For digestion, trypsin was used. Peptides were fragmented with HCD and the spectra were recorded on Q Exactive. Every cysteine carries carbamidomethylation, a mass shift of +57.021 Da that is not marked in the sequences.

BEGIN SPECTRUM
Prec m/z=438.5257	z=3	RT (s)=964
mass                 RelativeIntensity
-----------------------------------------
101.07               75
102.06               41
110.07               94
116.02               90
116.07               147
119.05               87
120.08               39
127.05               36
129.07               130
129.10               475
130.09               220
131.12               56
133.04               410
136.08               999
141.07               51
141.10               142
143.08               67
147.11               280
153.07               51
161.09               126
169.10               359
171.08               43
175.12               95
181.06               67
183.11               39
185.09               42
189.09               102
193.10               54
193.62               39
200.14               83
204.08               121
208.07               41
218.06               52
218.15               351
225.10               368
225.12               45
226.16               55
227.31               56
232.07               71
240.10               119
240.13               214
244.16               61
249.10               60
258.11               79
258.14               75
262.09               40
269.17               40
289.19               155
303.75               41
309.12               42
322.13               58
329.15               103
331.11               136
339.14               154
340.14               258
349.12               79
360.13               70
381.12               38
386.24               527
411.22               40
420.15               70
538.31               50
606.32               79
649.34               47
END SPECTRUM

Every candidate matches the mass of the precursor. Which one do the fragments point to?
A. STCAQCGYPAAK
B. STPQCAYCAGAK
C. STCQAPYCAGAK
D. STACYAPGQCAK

Candidate A.

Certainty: 0.99
Assigned peaks: 136.08 = Imm-Y, 386.24 = y4, 129.10 = y1-18, 133.04 = Imm-C(cam), 218.15 = y2, 147.11 = y1, 130.09 = y1-17, 240.13 = int(PAA), 289.19 = y3, 331.11 = b3-18, 161.09 = a2, 189.09 = b2, 200.14 = y2-18, 349.12 = b3, 606.32 = y6, 101.07 = Imm-Q, 360.13 = int(CAQ), 420.15 = b4, 171.08 = b2-18, 193.62 = y4^2, 381.12 = int(CGY)